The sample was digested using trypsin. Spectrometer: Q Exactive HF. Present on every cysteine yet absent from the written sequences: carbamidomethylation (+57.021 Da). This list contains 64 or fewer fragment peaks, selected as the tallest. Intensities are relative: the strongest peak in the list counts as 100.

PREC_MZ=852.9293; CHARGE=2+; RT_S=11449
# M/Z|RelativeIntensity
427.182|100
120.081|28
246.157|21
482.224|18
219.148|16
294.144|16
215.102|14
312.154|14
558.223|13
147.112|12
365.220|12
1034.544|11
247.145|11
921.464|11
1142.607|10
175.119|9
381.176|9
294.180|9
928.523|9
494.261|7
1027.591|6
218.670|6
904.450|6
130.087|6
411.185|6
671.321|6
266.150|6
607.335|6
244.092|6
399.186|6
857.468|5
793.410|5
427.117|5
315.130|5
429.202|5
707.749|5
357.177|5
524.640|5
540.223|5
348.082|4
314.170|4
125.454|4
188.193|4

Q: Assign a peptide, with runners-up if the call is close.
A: (-17.03)-QTVDMLIQDALEAFK
Conf.: 99%

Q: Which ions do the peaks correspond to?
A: 120.081 [immonium F], 130.087 [y1-NH3], 147.112 [y1], 215.102 [internal-VD], 244.092 [internal-QD], 294.144 [b3-H2O], 294.180 [y2], 312.154 [b3], 314.170 [internal-ALE], 315.130 [internal-QDA], 357.177 [internal-IQD], 365.220 [y3], 399.186 [a4], 427.182 [b4], 494.261 [y4], 558.223 [b5], 607.335 [y5], 793.410 [y7], 904.450 [y8-NH3], 921.464 [y8], 1034.544 [y9]

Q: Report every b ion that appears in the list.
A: b3, b4 and b5.